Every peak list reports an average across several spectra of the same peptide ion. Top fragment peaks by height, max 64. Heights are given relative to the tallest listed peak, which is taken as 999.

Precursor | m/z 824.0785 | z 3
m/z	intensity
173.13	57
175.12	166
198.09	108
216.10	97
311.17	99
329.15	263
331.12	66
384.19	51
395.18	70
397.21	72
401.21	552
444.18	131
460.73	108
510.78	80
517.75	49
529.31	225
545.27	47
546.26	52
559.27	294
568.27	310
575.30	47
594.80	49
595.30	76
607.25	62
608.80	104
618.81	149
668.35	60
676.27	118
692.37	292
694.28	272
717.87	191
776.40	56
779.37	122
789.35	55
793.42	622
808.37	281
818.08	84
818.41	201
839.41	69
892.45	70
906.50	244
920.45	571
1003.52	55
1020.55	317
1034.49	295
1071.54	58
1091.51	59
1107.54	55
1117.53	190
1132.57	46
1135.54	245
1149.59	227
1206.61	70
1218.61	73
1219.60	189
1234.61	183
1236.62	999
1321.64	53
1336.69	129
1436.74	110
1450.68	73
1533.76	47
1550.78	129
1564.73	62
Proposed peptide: RGN(+0.98)DYSILNTVSENLTYKPER, probability 0.99
Modified residues: deamidation on N3
Molecular formula: C106H168N30O38
Bond coverage: 16 of 20
Source protein: Argininosuccinate synthase (argG, P0A6E4)
Position in protein: 366-386
Species: Escherichia coli
Stretches of unproven order: R1-N3, P19-E20
Peak identities:
175.12  y1
401.21  y3
529.31  y4
692.37  y5
793.42  y6
397.21  y6²⁺
906.50  y7
1020.55  y8
510.78  y8²⁺
1149.59  y9
575.30  y9²⁺
1236.62  y10
618.81  y10²⁺
668.35  y11²⁺
1436.74  y12
1550.78  y13
1071.54  y18²⁺
329.15  b3
444.18  b4
607.25  b5
694.28  b6
920.45  b8
460.73  b8²⁺
1034.49  b9
517.75  b9²⁺
1135.54  b10
568.27  b10²⁺
1234.61  b11
1321.64  b12
1450.68  b13
1564.73  b14
839.41  b15²⁺
384.19  y3-NH3
776.40  y6-NH3
1003.52  y8-NH3
1132.57  y9-NH3
1218.61  y10-H2O
1219.60  y10-NH3
1533.76  y13-NH3
676.27  b6-H2O
789.35  b7-H2O
395.18  b7-H2O²⁺
1117.53  b10-H2O
559.27  b10-H2O²⁺
608.80  b11-H2O²⁺
892.45  a8
1107.54  a10
1206.61  a11
818.08  precursor-H2O³⁺
818.41  precursor-NH3³⁺
198.09  int NT-H2O
216.10  int NT
331.12  int SEN

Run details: Organism of origin: Escherichia coli. Frag. method: HCD.